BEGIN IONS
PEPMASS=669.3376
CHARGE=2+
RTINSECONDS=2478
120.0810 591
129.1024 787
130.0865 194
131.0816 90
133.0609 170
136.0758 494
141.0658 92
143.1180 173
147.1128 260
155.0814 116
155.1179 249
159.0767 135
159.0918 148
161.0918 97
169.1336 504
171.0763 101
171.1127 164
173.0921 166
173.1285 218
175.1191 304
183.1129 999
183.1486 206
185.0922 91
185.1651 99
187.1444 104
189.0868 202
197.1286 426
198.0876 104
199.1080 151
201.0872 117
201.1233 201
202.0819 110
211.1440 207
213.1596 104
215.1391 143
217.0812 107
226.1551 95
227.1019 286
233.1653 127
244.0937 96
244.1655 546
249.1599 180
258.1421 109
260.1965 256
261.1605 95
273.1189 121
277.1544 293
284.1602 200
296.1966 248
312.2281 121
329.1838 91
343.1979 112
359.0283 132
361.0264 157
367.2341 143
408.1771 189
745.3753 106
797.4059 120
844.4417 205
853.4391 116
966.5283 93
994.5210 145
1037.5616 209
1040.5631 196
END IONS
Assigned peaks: 260.1965: y2 +KL | 994.5210: y10 | 159.0767: b2 +AS | 273.1189: b4 +GG | 141.0658: b2-18 | 198.0876: b3-18 | 131.0816: a2 | 120.0810: Imm-F
Potential peptides: {"ASGGASDGGFSAIKL": 0.75}
Observed mass: 1336.661 Da

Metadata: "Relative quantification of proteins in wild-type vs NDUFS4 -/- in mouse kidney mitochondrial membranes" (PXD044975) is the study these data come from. Sample from Mus musculus. Sample conditions: material: kidney mitochondrial membranes; genotype: Ndufs4 knockout (-/-); health: Leigh syndrome model; time: age 4-5 weeks. Peptides were generated by digestion with trypsin. Recorded with HCD fragmentation (instrument: Q Exactive HF).